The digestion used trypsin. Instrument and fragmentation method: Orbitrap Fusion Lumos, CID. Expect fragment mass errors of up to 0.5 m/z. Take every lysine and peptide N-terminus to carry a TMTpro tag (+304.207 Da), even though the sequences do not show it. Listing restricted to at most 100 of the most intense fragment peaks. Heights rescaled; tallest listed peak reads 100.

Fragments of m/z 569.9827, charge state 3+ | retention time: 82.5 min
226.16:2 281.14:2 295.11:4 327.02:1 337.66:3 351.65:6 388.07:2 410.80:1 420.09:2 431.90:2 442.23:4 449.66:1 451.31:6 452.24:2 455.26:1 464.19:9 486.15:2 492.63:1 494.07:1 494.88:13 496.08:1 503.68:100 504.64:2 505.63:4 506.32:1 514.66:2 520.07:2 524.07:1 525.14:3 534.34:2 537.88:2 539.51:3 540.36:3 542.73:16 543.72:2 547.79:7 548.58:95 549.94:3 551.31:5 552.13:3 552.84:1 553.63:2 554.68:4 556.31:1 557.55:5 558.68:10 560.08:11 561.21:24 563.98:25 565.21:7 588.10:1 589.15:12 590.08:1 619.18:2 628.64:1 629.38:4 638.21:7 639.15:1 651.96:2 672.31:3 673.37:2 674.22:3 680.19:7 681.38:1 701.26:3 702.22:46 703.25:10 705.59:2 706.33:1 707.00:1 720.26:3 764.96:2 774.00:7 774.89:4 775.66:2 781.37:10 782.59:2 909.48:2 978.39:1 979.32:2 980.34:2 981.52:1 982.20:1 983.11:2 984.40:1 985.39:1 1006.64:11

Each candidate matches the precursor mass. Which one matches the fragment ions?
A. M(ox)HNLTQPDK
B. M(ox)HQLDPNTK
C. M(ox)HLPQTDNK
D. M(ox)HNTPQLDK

C fits best.

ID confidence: confident, 99%
Fragment matches: 451.31 [y1], 680.19 [y3], 781.37 [y4], 1006.64 [y6], 503.68 [y6^2], 560.08 [y7^2], 589.15 [b2], 702.22 [b3], 464.19 [b5^2], 514.66 [b6^2], 494.88 [y6-18^2], 561.21 [a2], 674.22 [a3], 563.98 [precursor-18^3], 590.08 [b2 M+1], 681.38 [y3 M+1], 703.25 [b3 M+1]